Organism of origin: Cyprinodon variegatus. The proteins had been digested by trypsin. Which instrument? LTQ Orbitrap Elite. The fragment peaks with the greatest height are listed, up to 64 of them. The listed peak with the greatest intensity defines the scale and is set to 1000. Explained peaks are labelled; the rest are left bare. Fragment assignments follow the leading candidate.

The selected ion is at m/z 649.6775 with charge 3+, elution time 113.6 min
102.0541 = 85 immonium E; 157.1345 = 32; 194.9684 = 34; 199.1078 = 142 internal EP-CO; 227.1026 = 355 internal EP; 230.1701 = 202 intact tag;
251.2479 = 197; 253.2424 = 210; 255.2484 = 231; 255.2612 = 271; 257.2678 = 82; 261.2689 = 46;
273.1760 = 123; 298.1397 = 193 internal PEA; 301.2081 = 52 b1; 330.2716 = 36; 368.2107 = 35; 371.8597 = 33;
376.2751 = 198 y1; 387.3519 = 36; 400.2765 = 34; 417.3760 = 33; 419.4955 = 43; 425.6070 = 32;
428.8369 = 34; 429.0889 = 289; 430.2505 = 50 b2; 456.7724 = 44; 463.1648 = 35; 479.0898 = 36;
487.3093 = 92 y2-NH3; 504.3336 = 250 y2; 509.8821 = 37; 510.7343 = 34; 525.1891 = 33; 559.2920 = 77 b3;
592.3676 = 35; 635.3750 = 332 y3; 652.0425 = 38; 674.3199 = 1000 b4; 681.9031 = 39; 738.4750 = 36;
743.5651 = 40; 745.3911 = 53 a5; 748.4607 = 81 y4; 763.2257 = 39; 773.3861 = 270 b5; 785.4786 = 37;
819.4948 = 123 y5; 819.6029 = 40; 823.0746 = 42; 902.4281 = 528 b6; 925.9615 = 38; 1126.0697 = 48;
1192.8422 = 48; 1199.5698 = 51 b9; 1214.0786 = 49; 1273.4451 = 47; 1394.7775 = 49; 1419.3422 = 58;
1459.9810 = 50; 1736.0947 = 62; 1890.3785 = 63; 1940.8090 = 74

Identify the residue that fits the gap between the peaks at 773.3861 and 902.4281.
Observed difference: 129.0420. Matching residue: glutamate (E). Residue mass: 129.0426.

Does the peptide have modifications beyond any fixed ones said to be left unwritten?
Yes, a TMT 6/10/11-plex tag on the N-terminus and a TMT 6/10/11-plex tag on K13.

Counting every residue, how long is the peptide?
Residue count: 13.

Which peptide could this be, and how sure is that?
(tmt)-AEEDVEPEAIMQK(tmt)
Probability correct: 0.99

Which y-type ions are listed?
y1, y2, y3, y4 and y5.

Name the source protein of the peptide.
Drebrin-like b (A0A3Q2EGE7), residues 119 to 131.

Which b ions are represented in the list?
b1, b2, b3, b4, b5, b6 and b9.